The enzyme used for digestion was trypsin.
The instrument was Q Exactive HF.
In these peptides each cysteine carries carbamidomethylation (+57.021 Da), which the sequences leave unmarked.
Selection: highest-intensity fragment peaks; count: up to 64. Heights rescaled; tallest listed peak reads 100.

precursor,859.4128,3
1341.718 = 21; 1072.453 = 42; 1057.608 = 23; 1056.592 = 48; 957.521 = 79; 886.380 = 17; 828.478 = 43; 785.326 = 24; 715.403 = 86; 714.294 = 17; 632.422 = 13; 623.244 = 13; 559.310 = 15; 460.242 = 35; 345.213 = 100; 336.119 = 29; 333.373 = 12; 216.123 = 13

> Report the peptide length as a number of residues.
It contains 25 residues.

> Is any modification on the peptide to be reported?
No, none to report.

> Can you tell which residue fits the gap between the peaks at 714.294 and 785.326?
The observed gap, 71.032, agrees with the residue mass of alanine (A), 71.037.

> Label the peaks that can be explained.
345.213: y3+ +PTK
460.242: y4+ +D
559.310: y5+ +V
715.403: y7+ +GV
828.478: y8+ +I
957.521: y9+ +E
1056.592: y10+ +V
1341.718: y13+ +GDL
714.294: b7+
785.326: b8+ +A
886.380: b9+ +T
1072.453: b11+ +GE
336.119: internal YGD

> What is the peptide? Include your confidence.
1. GNHGYNAATGEYGDLVEIGVVDPTK: secure, 99%

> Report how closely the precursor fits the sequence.
The error is -1.0 ppm, given a calculated m/z of 859.4136.

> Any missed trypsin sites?
No, none.

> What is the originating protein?
Chaperonin GroEL (groEL, A0A1R1JRB9, Alcaligenes xylosoxydans), residues 474 to 498.

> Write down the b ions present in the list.
b7, b8, b9 and b11.